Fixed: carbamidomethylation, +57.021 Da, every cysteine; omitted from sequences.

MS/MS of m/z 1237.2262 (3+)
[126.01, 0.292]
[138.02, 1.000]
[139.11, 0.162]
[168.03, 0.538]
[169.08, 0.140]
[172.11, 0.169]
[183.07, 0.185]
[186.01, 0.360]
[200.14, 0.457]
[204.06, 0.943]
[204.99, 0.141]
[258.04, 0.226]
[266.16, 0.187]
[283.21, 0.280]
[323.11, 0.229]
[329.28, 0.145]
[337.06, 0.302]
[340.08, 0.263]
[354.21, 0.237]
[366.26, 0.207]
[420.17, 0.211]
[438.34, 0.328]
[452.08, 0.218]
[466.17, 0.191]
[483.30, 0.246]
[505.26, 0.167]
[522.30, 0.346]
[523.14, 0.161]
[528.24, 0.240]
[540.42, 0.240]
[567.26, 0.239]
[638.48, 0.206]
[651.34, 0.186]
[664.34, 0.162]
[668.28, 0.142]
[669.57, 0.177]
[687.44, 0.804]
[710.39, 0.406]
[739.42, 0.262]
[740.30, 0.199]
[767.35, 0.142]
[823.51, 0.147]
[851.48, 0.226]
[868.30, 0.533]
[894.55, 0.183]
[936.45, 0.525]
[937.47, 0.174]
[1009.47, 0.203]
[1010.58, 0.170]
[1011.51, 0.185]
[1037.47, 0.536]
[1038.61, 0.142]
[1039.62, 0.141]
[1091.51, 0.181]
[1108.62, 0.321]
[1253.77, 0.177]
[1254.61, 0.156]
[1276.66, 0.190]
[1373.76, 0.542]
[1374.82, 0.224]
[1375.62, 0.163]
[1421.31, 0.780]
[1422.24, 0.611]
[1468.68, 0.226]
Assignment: AQEGPGQAEPPAATEAQGADSENEPPAATPEPHEAEK at M+1
Posterior probability: 85%
Backbone bonds with an ion: 13 of 36 | Measured neutral mass: 3708.657 Da (M+1 peak) | Order not shown by the fragments: A1-Q2, E3-P5, P10-E24, P26-A27, P32-K37
Peaks accounted for:
* 710.39 = y6
* 420.17 = y7++
* 936.45 = y8
* 1037.47 = y9
* 1108.62 = y10
* 1276.66 = y12
* 1373.76 = y13
* 687.44 = y13++
* 1421.31 = y28++
* 200.14 = b2
* 483.30 = b5
* 540.42 = b6
* 668.28 = b7
* 739.42 = b8
* 868.30 = b9
* 1091.51 = y10-NH3
* 183.07 = b2-NH3
* 466.17 = b5-NH3
* 522.30 = b6-H2O
* 651.34 = b7-NH3
* 851.48 = b9-NH3
* 172.11 = a2
* 329.28 = b3 or y3-H2O
* 523.14 = b6-H2O M+1
* 937.47 = y8 M+1
* 1374.82 = y13 M+1

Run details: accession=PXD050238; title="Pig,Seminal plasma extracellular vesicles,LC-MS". Sample organism: Sus scrofa domesticus. The sample: strain: Yorkshire; material: seminal plasma extracellular vesicles; extract: ultracentrifugation-isolated vesicles, urea lysis, FASP trypsin digest. The proteins were cleaved with trypsin. The instrument in this experiment was Orbitrap Fusion; ions were fragmented by HCD. The fragment scans are low resolution (about ±0.5 m/z).